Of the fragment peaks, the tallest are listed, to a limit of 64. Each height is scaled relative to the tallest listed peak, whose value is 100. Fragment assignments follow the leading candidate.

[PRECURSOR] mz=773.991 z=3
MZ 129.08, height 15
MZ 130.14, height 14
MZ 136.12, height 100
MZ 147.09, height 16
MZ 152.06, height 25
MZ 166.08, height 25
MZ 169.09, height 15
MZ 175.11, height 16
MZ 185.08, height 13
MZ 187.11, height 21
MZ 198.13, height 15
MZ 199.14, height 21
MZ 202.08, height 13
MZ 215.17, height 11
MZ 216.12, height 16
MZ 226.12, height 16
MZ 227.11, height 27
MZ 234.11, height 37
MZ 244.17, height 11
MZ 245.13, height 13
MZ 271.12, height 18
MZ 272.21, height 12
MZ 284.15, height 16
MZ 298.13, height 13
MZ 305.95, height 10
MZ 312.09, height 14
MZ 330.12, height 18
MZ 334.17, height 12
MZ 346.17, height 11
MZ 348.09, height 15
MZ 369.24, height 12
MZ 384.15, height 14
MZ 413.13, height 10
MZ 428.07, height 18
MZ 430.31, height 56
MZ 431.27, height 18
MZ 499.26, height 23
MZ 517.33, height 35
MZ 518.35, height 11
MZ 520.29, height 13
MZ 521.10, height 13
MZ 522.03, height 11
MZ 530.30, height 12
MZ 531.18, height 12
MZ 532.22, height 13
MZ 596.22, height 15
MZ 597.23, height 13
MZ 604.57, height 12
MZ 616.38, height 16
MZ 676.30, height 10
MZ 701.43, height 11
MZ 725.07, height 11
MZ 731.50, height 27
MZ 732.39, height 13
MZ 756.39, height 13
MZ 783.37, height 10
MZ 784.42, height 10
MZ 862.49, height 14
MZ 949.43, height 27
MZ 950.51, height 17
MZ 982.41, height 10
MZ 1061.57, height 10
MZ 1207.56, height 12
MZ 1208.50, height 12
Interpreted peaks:
147.09: y1 +K
234.11: y2 +S
430.31: y4 +PV
517.33: y5 +S
616.38: y6 +V
731.50: y7 +D
862.49: y8 +M
949.43: y9 +S
202.08: b2 +SN
369.24: b3 +S(ph)
129.08: y1-H2O
271.12: b3-H3PO4
136.12: b3-H3PO4^2
384.15: b4-H3PO4
185.08: b2-NH3 or b3^2
216.12: y2-H2O or y4^2
499.26: b5-H3PO4 or y5-H2O
431.27: y4 iso1
518.35: y5 iso1
732.39: y7 iso1
950.51: y9 iso1
Top hit: SNS(ph)LDDSTEDVQSMDVSPVSK (prob. 0.30); alternatively SNSLDDS(ph)TEDVQSMDVSPVSK (prob. 0.30); alternatively SNSLDDST(ph)EDVQSMDVSPVSK (prob. 0.15); alternatively SNSLDDSTEDVQS(ph)MDVSPVSK (prob. 0.15)
Too few site-determining ions to place the modification firmly.
Organism: Mus musculus; Neutral mass: 2318.951 Da

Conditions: This sample is of Mus musculus origin. For these measurements the instrument was Orbitrap Fusion Lumos. The fragment scans are low resolution (about ±0.5 m/z).